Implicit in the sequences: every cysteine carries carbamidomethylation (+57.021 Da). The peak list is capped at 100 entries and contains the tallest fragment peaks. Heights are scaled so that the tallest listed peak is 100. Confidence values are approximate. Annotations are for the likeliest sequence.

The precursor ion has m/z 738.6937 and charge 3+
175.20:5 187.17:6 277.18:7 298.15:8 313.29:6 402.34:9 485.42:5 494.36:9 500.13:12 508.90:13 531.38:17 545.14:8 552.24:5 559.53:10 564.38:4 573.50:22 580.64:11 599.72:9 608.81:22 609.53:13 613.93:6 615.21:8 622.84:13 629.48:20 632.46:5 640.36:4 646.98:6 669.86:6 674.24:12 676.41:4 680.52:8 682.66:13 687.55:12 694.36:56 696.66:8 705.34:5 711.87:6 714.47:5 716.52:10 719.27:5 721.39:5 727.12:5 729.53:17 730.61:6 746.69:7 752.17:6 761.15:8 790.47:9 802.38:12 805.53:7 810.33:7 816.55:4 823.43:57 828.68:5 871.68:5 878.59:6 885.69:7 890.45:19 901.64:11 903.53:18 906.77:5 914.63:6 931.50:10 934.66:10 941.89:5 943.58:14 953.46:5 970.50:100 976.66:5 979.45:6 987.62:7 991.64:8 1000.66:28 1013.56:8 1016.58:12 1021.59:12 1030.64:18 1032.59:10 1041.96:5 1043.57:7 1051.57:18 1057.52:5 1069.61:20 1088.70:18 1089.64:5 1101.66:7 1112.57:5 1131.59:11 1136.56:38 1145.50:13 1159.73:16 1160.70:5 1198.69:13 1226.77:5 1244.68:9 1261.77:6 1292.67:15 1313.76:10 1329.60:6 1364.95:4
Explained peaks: 175.20 (y1 +R) | 402.34 (y4 +GGL) | 531.38 (y5 +E) | 694.36 (y6 +Y) | 823.43 (y7 +E) | 970.50 (y8 +F) | 1069.61 (y9 +V) | 1198.69 (y10 +E) | 1313.76 (y11 +D) | 721.39 (y12 2+ +K) | 871.68 (y15 2+ +RSG) | 1000.66 (y17 2+ +D[Methyl]E) | 629.48 (b5) | 716.52 (b6 +S) | 901.64 (b8 +GK) | 1016.58 (b9 +D) | 508.90 (b9 2+) | 1145.50 (b10 +E) | 573.50 (b10 2+) | 1244.68 (b11 +V) | 622.84 (b11 2+) | 696.66 (b12 2+ +F) | 761.15 (b13 2+ +E) | 676.41 (y6-H2O) | 805.53 (y7-H2O) | 953.46 (y8-NH3) | 687.55 (b12-H2O 2+) | 187.17 (a2)
What it could be:
  LTD[Methyl]ERSGKDEVFEYEGGLR [doubtful]
  LTDE[Methyl]RSGKDEVFEYEGGLR [doubtful]
  LTDER[Methyl]SGKDEVFEYEGGLR [doubtful]

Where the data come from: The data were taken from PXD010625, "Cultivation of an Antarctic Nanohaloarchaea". Sample conditions: run type: fraction series; organism: Candidatus Nanohaloarchaeum antarcticus with Halorubrum lacusprofundi (enrichment co-culture); material: cells (whole cell protein extract); extract: SDS-PAGE gel slice, in-gel trypsin digest; fraction: gel slice 95-175 kDa. Enzymatic digestion was performed using trypsin. The peptides were measured on Orbitrap Fusion Lumos. MS2 resolution: low (0.5 m/z tolerance).